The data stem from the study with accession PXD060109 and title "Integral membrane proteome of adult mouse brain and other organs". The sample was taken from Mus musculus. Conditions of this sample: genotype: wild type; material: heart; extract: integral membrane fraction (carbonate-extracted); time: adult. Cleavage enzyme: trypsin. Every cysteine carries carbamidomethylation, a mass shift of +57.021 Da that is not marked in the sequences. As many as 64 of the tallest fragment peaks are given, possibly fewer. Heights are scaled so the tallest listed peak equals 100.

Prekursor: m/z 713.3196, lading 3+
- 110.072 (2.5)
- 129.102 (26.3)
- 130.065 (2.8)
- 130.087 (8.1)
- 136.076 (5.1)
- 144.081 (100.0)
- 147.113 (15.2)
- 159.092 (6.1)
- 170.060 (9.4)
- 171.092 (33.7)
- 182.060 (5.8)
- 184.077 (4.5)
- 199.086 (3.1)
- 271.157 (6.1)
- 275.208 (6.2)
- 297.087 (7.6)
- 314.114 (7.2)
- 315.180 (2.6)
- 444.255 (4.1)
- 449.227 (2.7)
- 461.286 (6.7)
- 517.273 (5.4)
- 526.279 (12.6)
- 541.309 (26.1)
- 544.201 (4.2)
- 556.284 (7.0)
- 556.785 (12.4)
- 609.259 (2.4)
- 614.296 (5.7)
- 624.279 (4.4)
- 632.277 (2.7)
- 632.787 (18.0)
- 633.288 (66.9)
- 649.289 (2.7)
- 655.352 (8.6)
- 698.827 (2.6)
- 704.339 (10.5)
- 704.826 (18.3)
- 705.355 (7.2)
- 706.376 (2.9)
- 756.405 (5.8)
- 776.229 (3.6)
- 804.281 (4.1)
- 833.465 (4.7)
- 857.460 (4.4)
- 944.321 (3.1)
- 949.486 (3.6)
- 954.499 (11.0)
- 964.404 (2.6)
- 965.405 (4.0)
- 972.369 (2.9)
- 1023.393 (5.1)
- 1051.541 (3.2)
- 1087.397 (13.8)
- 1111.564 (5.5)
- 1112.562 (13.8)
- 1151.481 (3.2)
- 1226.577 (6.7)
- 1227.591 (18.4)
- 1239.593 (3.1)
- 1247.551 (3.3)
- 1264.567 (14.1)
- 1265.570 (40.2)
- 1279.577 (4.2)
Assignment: WLHCMT(fo)DDPPTTNPPTAR (prob. 20%); else (fo)-WLHCMTDDPPTTNPPTAR (prob. 10%)
The site of the modification is ambiguous.
Neutral mass: 2136.937 Da
Matched peaks for the leading candidate: 541.309 y5 | 632.787 y12-NH3++ | 1264.567 y12-NH3 | 1087.397 b8 | 526.279 y10++ | 954.499 y9 | 655.352 y6 | 271.157 y5++ | 159.092 imm W | 756.405 y7 | 517.273 y10-H2O++ | 544.201 b8++ | 444.255 y4 | 1051.541 y10 | 972.369 b7 | 110.072 imm H